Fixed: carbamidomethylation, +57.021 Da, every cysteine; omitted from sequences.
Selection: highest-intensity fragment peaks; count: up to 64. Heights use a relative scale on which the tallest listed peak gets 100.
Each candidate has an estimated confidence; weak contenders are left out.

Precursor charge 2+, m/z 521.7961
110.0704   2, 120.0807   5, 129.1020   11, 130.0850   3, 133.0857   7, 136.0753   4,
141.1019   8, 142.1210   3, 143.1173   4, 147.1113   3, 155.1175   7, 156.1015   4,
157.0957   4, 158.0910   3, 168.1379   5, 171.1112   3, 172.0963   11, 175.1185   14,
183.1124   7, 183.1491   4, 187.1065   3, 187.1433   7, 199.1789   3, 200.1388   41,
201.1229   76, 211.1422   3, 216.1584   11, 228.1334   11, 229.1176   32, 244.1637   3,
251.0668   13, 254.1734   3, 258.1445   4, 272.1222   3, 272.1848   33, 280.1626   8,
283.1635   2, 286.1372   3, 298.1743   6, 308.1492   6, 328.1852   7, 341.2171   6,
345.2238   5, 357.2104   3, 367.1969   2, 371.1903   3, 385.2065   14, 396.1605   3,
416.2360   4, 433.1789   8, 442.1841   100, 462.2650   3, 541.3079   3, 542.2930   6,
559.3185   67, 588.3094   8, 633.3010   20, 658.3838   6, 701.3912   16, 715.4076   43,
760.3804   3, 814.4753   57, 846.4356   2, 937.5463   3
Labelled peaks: int. VG-CO (129.1020), int. VG (157.0957), y(1)-NH3 (158.0910), y(1) (175.1185), int. SV (187.1065), a(2) (201.1229), b(2) (229.1176), y(5)++ (280.1626), int. PTS (286.1372), int. VPT (298.1743), b(3) (328.1852), a(4) (357.2104), b(4)-H2O (367.1969), b(4) (385.2065), y(4) (462.2650), y(5)-H2O (541.3079), y(5)-NH3 (542.2930), y(5) (559.3185), y(6) (658.3838), y(7) (715.4076), y(8) (814.4753)
Best candidate: DIVGVPTSVR
Match confidence: 99%
Modifications: none | Chemical formula: C45H79N13O15 | Theoretical neutral mass: 1041.5819 Da | Mass error: -4.0 ppm | Intensity explained: 48% | Bond coverage: 6 of 9 | Residues whose order the peaks leave open: D1-I2, T7-V9

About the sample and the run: Material from Chlorella vulgaris was analysed. Sample conditions: material: whole cells; treatment: spark discharge; extract: pellet; time: directly processed. Protein cleavage by trypsin. These are HCD spectra acquired on Q Exactive.